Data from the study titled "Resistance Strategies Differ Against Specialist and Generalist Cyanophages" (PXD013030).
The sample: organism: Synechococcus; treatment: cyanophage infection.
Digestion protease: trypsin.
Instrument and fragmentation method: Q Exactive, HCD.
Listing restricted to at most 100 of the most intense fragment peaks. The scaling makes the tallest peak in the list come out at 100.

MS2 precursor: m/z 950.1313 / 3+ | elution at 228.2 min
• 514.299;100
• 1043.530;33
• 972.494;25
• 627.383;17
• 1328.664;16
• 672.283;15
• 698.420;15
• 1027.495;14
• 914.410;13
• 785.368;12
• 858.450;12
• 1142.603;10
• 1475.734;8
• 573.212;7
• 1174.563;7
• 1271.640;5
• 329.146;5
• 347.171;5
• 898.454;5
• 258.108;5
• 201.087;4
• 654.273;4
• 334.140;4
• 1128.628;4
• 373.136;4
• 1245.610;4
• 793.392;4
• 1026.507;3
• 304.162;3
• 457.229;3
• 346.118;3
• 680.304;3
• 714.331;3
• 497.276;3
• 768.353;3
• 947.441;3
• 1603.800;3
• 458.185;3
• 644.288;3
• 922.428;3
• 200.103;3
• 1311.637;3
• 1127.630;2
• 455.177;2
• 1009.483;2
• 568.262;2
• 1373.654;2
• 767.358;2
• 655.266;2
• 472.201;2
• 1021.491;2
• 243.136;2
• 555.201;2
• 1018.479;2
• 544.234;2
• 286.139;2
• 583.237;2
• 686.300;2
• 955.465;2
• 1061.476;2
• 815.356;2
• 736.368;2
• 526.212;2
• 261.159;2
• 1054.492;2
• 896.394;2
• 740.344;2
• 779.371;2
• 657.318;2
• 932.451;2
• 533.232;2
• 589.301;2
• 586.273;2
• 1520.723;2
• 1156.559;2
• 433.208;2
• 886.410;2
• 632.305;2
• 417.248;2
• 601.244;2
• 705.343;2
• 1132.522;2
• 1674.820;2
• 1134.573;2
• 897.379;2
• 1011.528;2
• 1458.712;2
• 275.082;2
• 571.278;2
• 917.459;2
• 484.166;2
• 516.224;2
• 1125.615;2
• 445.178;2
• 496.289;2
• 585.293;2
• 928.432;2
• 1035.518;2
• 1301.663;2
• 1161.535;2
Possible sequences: {"AEQEDVIELFAQFGEVANC[Carbamidomethyl]ALPLER": 0.99}
Modifications: carbamidomethylation on C19
Monoisotopic mass: 2847.3749 Da
Precursor error: -1.0 ppm
Explained peaks:
| m/z | ion |
|---|---|
| 514.299 | y4 |
| 1043.530 | y9 |
| 972.494 | y8 |
| 627.383 | y5 |
| 1328.664 | y12 |
| 672.283 | b6 |
| 698.420 | y6 |
| 1027.495 | b9 |
| 914.410 | b8 |
| 785.368 | b7 |
| 858.450 | y7 |
| 1142.603 | y10 |
| 1475.734 | y13 |
| 573.212 | b5 |
| 1174.563 | b10 |
| 1271.640 | y11 |
| 329.146 | b3 |
| 347.171 | internal-FAQ |
| 258.108 | internal-EQ |
| 201.087 | b2 |
| 654.273 | b6-H2O |
| 334.140 | internal-FGE |
| 373.136 | internal-QED |
| 1245.610 | b11 |
| 793.392 | y14-H2O++ |
| 1026.507 | y9-NH3 |
| 304.162 | y2 |
| 457.229 | internal-EDVI |
| 346.118 | internal-ANC[Carbamidomethyl] |
| 497.276 | y4-NH3 |
| 1603.800 | y14 |
| 458.185 | b4 |
| 644.288 | a6 |
| 200.103 | internal-AQ |
| 1311.637 | y12-NH3 |
| 1009.483 | b9-H2O |
| 1373.654 | b12 |
| 767.358 | b7-H2O |
| 472.201 | internal-QEDV |
| 243.136 | internal-IE |
| 555.201 | b5-H2O |
| 286.139 | internal-GEV |
| 955.465 | y8-NH3 |
| 261.159 | internal-LF |
| 896.394 | b8-H2O |
| 1520.723 | b13 |
| 1156.559 | b10-H2O |
| 433.208 | internal-FGEV |
| 886.410 | a8 |
| 417.248 | y3 |
| 1674.820 | y15 |
| 897.379 | b8-NH3 |
| 1458.712 | y13-NH3 |
| 275.082 | internal-NC[Carbamidomethyl] |
| 496.289 | y4-H2O |